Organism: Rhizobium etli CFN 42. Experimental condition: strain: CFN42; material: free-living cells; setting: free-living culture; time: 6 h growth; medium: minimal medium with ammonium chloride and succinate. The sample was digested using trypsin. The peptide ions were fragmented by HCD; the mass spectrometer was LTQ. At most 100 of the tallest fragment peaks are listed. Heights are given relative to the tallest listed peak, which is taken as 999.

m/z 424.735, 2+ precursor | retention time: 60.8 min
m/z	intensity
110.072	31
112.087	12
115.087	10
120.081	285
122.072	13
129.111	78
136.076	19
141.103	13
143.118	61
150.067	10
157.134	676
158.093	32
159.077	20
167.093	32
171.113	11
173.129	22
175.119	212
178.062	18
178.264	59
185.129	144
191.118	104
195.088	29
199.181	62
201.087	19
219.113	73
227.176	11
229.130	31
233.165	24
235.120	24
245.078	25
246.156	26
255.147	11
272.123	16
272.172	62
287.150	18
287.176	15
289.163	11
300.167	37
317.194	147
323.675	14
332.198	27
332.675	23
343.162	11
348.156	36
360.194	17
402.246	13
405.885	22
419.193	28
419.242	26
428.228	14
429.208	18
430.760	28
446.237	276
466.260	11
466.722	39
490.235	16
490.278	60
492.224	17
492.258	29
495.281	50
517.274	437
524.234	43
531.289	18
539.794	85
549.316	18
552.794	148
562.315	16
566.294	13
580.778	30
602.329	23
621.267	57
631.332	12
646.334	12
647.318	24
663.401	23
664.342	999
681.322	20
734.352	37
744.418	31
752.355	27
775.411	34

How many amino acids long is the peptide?
8 residues in total.

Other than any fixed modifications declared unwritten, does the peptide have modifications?
No, there is none to report.

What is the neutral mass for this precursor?
847.455 Da = 2 × (m/z − 1.00728).

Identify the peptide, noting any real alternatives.
AIFAEAAR
Est. probability: 0.99

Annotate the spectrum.
imm R-17: 112.09
imm F: 120.08
a2: 157.13
y1-17: 158.09
y1: 175.12
b2: 185.13
internal FA-28: 191.12
internal AE: 201.09
internal FA: 219.11
y2-17: 229.13
y2: 246.16
internal AEA: 272.12
y3-17: 300.17
y3: 317.19
b3: 332.20
y6^2+: 332.68
internal AEAA: 343.16
internal FAE: 348.16
internal FAEA: 419.19
y4-18: 428.23
y4-17: 429.21
y4: 446.24
y5: 517.27
y6-18: 646.33
y6-17: 647.32
y6: 664.34

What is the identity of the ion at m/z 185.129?
The ion at m/z 185.129 is b2, corresponding to the first 2 residues (AI), charge 1+.

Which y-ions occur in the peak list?
y1, y2, y3, y4, y5 and y6.

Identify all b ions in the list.
b2 and b3.

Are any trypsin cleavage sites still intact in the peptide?
There are none.